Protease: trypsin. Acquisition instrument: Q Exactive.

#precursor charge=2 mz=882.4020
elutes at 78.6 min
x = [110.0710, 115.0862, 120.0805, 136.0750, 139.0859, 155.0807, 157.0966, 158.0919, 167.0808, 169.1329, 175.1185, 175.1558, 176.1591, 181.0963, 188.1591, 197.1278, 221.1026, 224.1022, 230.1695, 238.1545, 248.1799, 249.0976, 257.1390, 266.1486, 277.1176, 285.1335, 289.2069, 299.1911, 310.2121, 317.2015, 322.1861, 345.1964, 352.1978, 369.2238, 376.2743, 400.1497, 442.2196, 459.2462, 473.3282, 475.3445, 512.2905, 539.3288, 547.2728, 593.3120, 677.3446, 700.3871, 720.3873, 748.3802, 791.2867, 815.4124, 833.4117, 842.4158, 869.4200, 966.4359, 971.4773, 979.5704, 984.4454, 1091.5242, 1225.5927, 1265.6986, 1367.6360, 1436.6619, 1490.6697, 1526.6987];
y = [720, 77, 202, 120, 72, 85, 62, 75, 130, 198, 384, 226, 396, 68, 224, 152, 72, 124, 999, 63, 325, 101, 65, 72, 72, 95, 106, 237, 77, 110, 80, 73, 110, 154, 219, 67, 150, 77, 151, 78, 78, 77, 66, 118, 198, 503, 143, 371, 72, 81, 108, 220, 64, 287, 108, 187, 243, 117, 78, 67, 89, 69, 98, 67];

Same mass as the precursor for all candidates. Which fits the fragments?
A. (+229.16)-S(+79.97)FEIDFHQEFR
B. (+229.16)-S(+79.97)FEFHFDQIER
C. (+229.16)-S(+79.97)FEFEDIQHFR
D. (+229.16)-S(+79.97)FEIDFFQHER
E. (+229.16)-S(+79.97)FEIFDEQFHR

C, (+229.16)-S(+79.97)FEFEDIQHFR.

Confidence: 99%
Peak annotations: {"Imm-H": 110.0710, "Imm-F": 120.0805, "y1-NH3": 158.0919, "y1": 175.1185, "intact tag": 230.1695, "y2": 322.1861, "y3-NH3": 442.2196, "y3": 459.2462, "y5": 700.3871, "y6": 815.4124, "prec-H3PO4++": 833.4117, "b6-H3PO4": 966.4359, "y8": 1091.5242, "y10": 1367.6360}